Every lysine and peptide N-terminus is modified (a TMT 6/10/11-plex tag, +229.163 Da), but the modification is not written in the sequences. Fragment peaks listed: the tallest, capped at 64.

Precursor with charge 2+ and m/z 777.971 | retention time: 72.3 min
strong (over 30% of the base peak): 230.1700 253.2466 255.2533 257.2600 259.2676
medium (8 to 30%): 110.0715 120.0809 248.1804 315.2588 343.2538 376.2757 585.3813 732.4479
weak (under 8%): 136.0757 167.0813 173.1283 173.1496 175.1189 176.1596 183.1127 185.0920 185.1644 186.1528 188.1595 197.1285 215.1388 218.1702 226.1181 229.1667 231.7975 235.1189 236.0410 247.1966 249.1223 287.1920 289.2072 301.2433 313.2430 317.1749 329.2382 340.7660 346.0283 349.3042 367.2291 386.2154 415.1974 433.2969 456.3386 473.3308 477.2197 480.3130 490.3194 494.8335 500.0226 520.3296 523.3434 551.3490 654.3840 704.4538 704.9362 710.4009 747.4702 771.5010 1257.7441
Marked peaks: y1 +K = 376.2757, y2 +N = 490.3194, y4 +GY = 710.4009, b1 +I = 343.2538, b2 +I = 456.3386, b3 +E = 585.3813, b4 +F = 732.4479, a1 = 315.2588, a4 = 704.4538, immonium F = 120.0809, immonium Y = 136.0757, whole tag = 230.1700
Suggested sequence: IIEFLGYNK (very strong, 99%)
Molecular formula: C69[13C]8H121N13[15N]2O18; Monoisotopic mass: 1553.9223 Da; Explained intensity: 30%; Bonds covered: 7 of 8; Measured neutral mass: 1553.927 Da; Order not fixed by the main ion series: G6-Y7

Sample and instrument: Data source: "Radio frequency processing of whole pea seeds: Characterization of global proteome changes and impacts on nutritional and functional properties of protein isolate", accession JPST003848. Sample organism: Lathyrus oleraceus subsp. oleraceus. Sample details: material: seed protein isolate. Digestion: trypsin. MS/MS acquired on Q Exactive.